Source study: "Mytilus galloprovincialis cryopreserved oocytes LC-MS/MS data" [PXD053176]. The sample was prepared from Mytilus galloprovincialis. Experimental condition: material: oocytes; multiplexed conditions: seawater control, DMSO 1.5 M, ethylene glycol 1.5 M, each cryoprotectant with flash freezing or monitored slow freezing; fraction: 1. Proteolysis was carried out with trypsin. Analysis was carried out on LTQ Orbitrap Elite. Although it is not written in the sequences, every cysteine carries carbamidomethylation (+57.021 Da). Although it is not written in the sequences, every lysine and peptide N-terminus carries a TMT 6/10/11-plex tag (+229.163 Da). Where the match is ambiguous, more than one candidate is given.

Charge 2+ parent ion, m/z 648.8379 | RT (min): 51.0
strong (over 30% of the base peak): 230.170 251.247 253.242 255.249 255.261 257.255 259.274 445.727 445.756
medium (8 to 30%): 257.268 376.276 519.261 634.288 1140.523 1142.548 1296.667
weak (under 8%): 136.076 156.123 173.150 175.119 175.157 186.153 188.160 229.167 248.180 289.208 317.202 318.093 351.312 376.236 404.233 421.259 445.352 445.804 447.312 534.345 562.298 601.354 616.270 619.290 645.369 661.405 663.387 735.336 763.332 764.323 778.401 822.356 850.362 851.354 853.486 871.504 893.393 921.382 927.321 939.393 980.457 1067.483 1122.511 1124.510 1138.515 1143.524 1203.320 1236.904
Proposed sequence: SSDDESAK (prob. 0.90)
Chemical formula: C47[13C]8H91N11[15N]2O22; Calculated monoisotopic mass: 1295.6611 Da; Precursor mass error: +0.1 ppm; Explained intensity: 21%; Backbone bonds with an ion: 7 of 7; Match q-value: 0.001; From protein: Optic atrophy protein 1 (MGAL_10B015320, A0A8B6EBL0); Position in protein: 237-244; Taxon: Mytilus galloprovincialis; Neutral mass: 1295.661 Da; Residues the ladder does not order: none
Matched peaks: 230.17 -> tag ion; 289.21 -> a1; 317.20 -> b1; 376.24 -> a2; 376.28 -> y1; 404.23 -> b2; 447.31 -> y2; 519.26 -> b3; 534.35 -> y3; 616.27 -> b4-H2O; 634.29 -> b4; 645.37 -> y4-H2O; 663.39 -> y4; 735.34 -> a5; 763.33 -> b5; 850.36 -> b6; 1296.67 -> parent